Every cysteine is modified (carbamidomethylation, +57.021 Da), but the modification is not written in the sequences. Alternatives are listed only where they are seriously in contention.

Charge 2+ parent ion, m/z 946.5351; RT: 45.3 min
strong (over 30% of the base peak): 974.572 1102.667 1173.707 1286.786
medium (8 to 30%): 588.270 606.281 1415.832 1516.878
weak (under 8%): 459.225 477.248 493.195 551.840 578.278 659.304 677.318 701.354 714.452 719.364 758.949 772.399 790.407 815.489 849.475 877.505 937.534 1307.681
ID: FDITEIAKPYALELLR
Assignment confidence: 0.99
Modifications: none | Theoretical neutral mass: 1891.0455 Da | Intensity explained: 94% | Bond coverage: 9 of 15 | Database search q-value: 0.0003 | Stretches of unproven order: F1-D2, A11-R16
Peak assignments: {"974.572": "y8", "1173.707": "y10", "1102.667": "y9", "1286.786": "y11", "1415.832": "y12", "1516.878": "y13", "606.281": "b5", "588.270": "b5-H2O", "815.489": "y14(2+)", "758.949": "y13(2+)", "459.225": "b4-H2O", "719.364": "b6", "937.534": "prec-H2O(2+)", "877.505": "y7", "551.840": "y9(2+)", "701.354": "b6-H2O", "790.407": "b7", "772.399": "b7-H2O", "714.452": "y6"}

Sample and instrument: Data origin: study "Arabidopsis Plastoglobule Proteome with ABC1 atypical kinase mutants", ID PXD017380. Taxonomy: Arabidopsis thaliana. Sample conditions: strain: Col-0; time: 2.5 weeks growth; medium: soil, 16 hour photoperiod. Peptides were generated by digestion with trypsin. Acquisition instrument: Q Exactive.